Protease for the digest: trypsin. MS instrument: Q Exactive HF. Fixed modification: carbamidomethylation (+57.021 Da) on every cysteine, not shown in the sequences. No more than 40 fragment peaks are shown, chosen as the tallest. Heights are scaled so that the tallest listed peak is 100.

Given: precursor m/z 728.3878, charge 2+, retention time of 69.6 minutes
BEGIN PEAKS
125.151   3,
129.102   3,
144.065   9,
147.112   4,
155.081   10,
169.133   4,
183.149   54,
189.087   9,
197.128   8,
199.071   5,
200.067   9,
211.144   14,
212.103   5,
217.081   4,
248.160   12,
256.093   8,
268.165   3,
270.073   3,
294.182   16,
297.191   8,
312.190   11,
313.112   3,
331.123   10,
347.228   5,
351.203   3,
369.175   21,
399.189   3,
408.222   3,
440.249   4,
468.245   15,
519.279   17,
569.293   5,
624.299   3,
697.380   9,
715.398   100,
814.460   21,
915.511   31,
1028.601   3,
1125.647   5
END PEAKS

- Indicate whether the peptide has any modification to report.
  Modifications to report: none.

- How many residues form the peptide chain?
  Length: 15 residues.

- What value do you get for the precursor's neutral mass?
  It is 1454.761 Da, since (m/z − 1.00728) × 2 gives that value.

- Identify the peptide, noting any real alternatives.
    DTGGPITVPVGDVTK (secure)

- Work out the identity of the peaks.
  147.112 (y1), 248.160 (y2), 347.228 (y3), 519.279 (y5), 715.398 (y7), 814.460 (y8), 915.511 (y9), 1028.601 (y10), 1125.647 (y11), 217.081 (b2), 331.123 (b4), 129.102 (y1-H2O), 697.380 (y7-H2O), 199.071 (b2-H2O), 256.093 (b3-H2O), 313.112 (b4-H2O), 624.299 (b7-H2O), 189.087 (a2), 155.081 (int. GP), 169.133 (int. VP-CO), 183.149 (int. PI-CO), 197.128 (int. VP), 211.144 (int. PI), 212.103 (int. GGP), 268.165 (int. GPI), 294.182 (int. PIT-H2O), 312.190 (int. PIT), 369.175 (int. PVGD), 468.245 (int. PVGDV), 569.293 (int. PVGDVT)

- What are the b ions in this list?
  b2 and b4.